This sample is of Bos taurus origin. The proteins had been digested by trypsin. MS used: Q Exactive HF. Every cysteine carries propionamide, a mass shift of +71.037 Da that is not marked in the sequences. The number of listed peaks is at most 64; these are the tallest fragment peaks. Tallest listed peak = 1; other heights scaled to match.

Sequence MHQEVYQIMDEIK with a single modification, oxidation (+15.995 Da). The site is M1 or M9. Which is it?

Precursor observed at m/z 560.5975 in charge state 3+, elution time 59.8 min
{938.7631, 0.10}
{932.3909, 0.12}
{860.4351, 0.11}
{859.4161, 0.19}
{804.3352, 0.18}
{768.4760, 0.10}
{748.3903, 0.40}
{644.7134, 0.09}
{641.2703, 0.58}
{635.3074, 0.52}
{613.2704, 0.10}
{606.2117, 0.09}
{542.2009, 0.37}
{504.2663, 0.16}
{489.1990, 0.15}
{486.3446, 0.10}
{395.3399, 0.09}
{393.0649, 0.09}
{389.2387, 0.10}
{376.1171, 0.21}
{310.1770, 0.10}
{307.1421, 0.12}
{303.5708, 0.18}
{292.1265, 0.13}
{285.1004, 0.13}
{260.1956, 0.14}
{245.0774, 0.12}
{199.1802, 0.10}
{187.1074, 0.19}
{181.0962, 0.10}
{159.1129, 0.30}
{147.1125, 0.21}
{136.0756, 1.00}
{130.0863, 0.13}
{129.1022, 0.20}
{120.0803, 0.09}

The position is M1, as in M[+15.9949]HQEVYQIMDEIK. y5 at 635.3074, b5 at 641.2703 and y6 at 748.3903: consistent with M1, not with M9.

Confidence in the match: strong
Assignments: y1 = 147.1125 | y2 = 260.1956 | y3 = 389.2387 | y4 = 504.2663 | y5 = 635.3074 | y6 = 748.3903 | b2 = 285.1004 | b4 = 542.2009 | b5 = 641.2703 | b6 = 804.3352 | b7 = 932.3909 | y1-18 = 129.1022 | y1-17 = 130.0863 | y7-17 = 859.4161 | int. DE = 245.0774 | int. YQ = 292.1265 | int. MDE = 376.1171 | int. IMDE = 489.1990 | immonium Y = 136.0756